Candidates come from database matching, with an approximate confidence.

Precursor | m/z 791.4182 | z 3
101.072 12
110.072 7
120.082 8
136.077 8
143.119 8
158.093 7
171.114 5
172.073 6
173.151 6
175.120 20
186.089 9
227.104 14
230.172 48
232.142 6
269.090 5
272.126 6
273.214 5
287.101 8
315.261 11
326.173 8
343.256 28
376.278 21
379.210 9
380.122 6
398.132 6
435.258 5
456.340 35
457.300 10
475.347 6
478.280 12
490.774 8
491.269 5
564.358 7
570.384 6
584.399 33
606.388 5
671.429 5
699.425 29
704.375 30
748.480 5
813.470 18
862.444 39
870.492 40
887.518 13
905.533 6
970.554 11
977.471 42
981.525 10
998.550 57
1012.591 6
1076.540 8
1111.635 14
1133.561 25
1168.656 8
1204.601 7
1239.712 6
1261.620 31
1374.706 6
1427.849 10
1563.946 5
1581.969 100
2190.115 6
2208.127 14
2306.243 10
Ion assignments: 101.072 -> imm. Q | 120.082 -> imm. F | 143.119 -> int IG-CO | 158.093 -> y1-NH3 | 171.114 -> int IG | 172.073 -> int NG | 175.120 -> y1 | 186.089 -> int GQ | 227.104 -> int PE | 230.172 -> cleaved tag | 232.142 -> y2 | 272.126 -> int GVD | 287.101 -> int DNG | 315.261 -> a1 | 326.173 -> int PEV | 343.256 -> b1 | 379.210 -> y3 | 456.340 -> b2 | 478.280 -> y4 | 584.399 -> b3 | 671.429 -> a4 | 699.425 -> b4 | 704.375 -> y6 | 813.470 -> b5 | 862.444 -> y8 | 870.492 -> b6 | 970.554 -> a7 | 977.471 -> y9 | 981.525 -> b7-NH3 | 998.550 -> b7 | 1076.540 -> y10 | 1111.635 -> b8 | 1133.561 -> y11 | 1168.656 -> b9 | 1204.601 -> y12 | 1261.620 -> y13 | 1374.706 -> y14
Sequences that fit: {"(tmt)-LLQDNGQIGAGVDASPEVFGR": 0.99}
Modifications: a TMT 6/10/11-plex tag on the N-terminus | Calculated mass: 2371.2335 Da | Precursor error: -0.3 ppm | Share of listed intensity explained: 69% | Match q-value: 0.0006 | Taxon: Cupriavidus necator

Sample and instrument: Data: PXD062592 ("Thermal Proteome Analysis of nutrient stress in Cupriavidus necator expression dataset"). The origin of the sample is Cupriavidus necator H16. Sample conditions: strain: H16; material: cells. Proteins were subjected to digestion with trypsin. Acquired on Q Exactive. The software merged each recognised isotope cluster into one peak at charge 1.